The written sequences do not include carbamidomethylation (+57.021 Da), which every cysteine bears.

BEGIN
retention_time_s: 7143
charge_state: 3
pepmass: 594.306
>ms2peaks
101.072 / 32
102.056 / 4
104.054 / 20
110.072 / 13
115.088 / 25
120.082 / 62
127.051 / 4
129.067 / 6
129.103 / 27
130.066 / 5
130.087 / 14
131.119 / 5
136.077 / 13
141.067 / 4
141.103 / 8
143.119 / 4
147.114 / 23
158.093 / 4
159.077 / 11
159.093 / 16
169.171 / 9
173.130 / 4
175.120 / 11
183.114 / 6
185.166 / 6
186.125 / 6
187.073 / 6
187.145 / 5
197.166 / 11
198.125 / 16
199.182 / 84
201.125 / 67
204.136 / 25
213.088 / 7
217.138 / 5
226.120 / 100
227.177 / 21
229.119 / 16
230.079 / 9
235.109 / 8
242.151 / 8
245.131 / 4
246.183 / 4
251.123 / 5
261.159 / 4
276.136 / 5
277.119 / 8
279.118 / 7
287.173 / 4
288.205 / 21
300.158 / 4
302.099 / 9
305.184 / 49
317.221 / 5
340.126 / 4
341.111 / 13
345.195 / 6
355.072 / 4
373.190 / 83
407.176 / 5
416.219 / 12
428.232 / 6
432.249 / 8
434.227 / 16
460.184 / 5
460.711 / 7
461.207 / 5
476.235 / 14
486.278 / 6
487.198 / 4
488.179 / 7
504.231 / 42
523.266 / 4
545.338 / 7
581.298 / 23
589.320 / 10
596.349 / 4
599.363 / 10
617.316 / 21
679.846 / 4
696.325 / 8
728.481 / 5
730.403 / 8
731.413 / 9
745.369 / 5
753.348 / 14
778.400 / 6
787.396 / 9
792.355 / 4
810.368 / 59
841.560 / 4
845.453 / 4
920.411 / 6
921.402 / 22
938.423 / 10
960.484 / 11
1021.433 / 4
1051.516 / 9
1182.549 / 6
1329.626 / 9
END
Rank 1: IIPQFMLQGGDFETGK
Estimated probability: 0.99
Mods: none
Share of listed intensity explained: 54%
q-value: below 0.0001
Protein: Peptidyl-prolyl cis-trans isomerase (CPR3, Q5ALM6)
Residues: 79-94
Species: Candida albicans
Measured neutral mass: 1779.896 Da
Order taken from the database: P3-Q4
Labelled peaks:
147.114 → y1
204.136 → y2
305.184 → y3
434.227 → y4
581.298 → y5
696.325 → y6
753.348 → y7
810.368 → y8
938.423 → y9
1051.516 → y10
1182.549 → y11
1329.626 → y12
227.177 → b2
599.363 → b5
730.403 → b6
129.103 → y1-H2O
130.087 → y1-NH3
186.125 → y2-H2O
287.173 → y3-H2O
416.219 → y4-H2O
792.355 → y8-H2O
920.411 → y9-H2O
921.402 → y9-NH3
460.711 → y9-H2O 2+
461.207 → y9-NH3 2+
199.182 → a2
230.079 → internal-GGD
373.190 → internal-PQF
407.176 → internal-QFM
504.231 → internal-PQFM
617.316 → internal-PQFML
101.072 → immonium Q
102.056 → immonium E
104.054 → immonium M
120.082 → immonium F

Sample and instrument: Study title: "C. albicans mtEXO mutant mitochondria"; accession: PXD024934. The sample derives from Candida albicans. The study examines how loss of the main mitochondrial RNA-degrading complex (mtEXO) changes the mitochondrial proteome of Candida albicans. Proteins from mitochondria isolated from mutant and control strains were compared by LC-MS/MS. Proteolytic enzyme: trypsin. Run on LTQ Orbitrap Elite, fragmented with HCD.